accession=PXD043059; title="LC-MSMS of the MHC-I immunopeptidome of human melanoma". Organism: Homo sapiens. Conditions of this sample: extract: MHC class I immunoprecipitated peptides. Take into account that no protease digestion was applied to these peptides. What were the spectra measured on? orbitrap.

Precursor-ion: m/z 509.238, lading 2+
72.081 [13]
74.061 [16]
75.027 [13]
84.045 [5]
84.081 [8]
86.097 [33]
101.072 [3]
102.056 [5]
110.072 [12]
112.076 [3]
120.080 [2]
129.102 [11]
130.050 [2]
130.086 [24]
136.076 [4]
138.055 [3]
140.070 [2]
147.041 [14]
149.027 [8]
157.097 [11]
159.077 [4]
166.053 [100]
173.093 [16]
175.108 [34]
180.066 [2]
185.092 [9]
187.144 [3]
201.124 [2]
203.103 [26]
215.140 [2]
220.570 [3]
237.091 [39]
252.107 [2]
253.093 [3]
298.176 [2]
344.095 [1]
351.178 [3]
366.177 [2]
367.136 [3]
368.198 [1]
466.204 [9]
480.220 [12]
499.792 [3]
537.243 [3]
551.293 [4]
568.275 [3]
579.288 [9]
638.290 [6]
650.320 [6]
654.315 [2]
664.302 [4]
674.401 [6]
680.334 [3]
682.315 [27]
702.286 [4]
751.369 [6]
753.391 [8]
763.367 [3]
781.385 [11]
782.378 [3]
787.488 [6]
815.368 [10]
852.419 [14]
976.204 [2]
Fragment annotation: {"166.05": "y1", "237.09": "y2", "702.29": "y6", "815.37": "y7", "203.10": "b2", "568.28": "b5", "682.32": "b6", "781.39": "b7", "852.42": "b8", "102.06": "y1-CH4SO", "173.09": "y2-CH4SO", "638.29": "y6-CH4SO", "751.37": "y7-CH4SO", "185.09": "b2-H2O", "298.18": "b3-H2O", "664.30": "b6-H2O", "763.37": "b7-H2O", "74.06": "a1", "175.11": "a2", "753.39": "a7", "187.14": "internal-TI-CO", "215.14": "internal-TI", "252.11": "internal-HN", "253.09": "internal-DH", "351.18": "internal-HNV", "366.18": "internal-IDH", "367.14": "internal-DHN", "466.20": "internal-DHNV", "480.22": "internal-IDHN", "72.08": "imm. V", "86.10": "imm. L/I", "110.07": "imm. H"}
Ranking: {"TTIDHNVAM[Oxidation]": 0.99}
Monoisotopic mass: 1016.4597 Da; Source protein: Regulatory-associated protein of mTOR (RPTOR, Q8N122); Species: Homo sapiens; Order taken from the database: D4-H5